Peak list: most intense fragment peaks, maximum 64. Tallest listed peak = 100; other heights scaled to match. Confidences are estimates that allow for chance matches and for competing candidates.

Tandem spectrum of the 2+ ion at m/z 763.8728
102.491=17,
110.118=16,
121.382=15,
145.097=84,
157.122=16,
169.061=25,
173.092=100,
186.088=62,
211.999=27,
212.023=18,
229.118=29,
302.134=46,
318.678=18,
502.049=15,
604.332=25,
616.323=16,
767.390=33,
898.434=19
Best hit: TAEVDIMYGE(me)GISK
Confidence: 35%
Not ruled out: something else 65%
Measured neutral mass: 1525.731 Da
Fragment matches: 145.097 is a2, 173.092 is b2, 229.118 is int EV, 302.134 is b3, 604.332 is y6, 767.390 is y7, 898.434 is y8

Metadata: organism=Bacillus subtilis subsp. subtilis str. 168. Experimental condition: strain: 168. Cleavage enzyme: trypsin. Recorded on Q Exactive.